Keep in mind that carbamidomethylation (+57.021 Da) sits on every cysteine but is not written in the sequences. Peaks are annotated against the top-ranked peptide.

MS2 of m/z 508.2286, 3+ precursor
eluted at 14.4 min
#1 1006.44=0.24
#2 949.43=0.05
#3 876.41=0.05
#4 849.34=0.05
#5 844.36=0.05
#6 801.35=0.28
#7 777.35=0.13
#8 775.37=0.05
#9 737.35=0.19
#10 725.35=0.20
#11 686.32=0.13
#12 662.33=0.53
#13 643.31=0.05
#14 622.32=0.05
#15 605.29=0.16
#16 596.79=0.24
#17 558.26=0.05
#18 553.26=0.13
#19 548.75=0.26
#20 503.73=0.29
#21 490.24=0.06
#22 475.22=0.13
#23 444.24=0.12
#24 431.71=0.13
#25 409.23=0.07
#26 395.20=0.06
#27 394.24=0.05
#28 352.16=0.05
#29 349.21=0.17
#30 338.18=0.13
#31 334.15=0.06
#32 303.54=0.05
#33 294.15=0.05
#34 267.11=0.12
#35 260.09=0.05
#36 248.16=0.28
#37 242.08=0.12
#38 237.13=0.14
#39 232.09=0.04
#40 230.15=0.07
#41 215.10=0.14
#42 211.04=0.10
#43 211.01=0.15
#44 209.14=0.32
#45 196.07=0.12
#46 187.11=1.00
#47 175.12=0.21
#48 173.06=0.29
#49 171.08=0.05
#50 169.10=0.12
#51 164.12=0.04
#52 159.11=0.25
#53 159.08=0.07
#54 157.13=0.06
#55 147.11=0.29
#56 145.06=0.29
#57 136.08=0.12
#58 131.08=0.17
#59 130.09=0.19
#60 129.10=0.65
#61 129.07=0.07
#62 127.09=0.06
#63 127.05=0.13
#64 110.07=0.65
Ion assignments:
129.10	y(1)-H2O
110.07	immonium H
145.06	a(2)
147.11	y(1)
503.73	y(9)^2
173.06	b(2)
248.16	y(2)
1006.44	y(9)
596.79	y(11)^2
725.35	y(6)
130.09	y(1)-NH3
349.21	y(3)
431.71	y(7)^2
553.26	y(10)^2
475.22	y(8)^2
242.08	b(3)-H2O
230.15	y(2)-H2O
949.43	y(8)
260.09	b(3)
232.09	a(3)
Call: DGSASVGSHNFDTTK [secure]
Chemical formula: C62H95N19O26 | Calculated monoisotopic mass: 1521.6696 Da | Precursor error: -3.7 ppm | Backbone bonds with an ion: 11 of 14 | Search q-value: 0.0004 | Protein: Collagen alpha-1(VI) chain (COL6A1, P12109) | Position in protein: 835-849 | Species: Homo sapiens | Cleavage: one end was not made by the enzyme

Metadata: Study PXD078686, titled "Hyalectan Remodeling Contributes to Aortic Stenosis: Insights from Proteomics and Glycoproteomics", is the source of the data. Taxonomy: Homo sapiens. Human aortic valve leaflets from heart transplant donors (controls) and from patients with calcific aortic valve disease, the latter split into noncalcified and calcified regions, were profiled by extracellular matrix proteomics to study hyalectan remodelling. This dataset holds the guanidine hydrochloride (core matrisome) extracts. Sample details: material: aortic valve leaflet; extract: 4 M guanidine hydrochloride extract (core matrisome), deglycosylated. Digestion was done with trypsin. Instrument: Q Exactive HF; fragmentation: HCD.